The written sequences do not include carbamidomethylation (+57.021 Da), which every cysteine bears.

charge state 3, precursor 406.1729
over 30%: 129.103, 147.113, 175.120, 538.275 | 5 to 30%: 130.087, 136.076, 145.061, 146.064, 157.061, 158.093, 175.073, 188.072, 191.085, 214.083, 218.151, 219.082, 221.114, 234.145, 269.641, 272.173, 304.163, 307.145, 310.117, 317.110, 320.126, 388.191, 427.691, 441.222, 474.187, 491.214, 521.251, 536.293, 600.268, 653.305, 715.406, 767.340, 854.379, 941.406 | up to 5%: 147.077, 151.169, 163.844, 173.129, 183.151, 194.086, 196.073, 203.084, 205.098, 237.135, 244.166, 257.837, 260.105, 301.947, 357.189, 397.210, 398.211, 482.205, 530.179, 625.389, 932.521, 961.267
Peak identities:
  538.275 y4
  175.120 y1
  269.641 y4++
  191.085 a2
  145.061 internal SG
  304.163 y2
  441.222 y3
  854.379 y7
  653.305 y5
  221.114 y3++
  767.340 y6
  427.691 y7++
  317.110 internal SND
  941.406 y8
  219.082 b2
  157.061 internal SS-H2O
  491.214 y9-NH3++
  175.073 internal SS
  158.093 y1-NH3
  521.251 y4-NH3
  147.077 internal SS-CO
Candidates:
1) MSGSSNDPHER [confident, 99%]
Chemical formula: C46H73N17O20S
Theoretical neutral mass: 1215.4938 Da
Precursor error: +2.5 ppm
Backbone bonds with an ion: 9 of 10
Protein: glutamine--fructose-6-phosphate transaminase (isomerizing) (101743496, A0A8R2ALC1)
Position in protein: 287-297
Observed mass: 1215.497 Da
Residues the ladder does not order: M1-S2

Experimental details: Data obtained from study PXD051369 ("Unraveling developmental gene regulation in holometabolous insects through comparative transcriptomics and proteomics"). The specimen is from Bombyx mori. Protease: trypsin. The measurements used Orbitrap Exploris 480 as the mass spectrometer and HCD for fragmentation.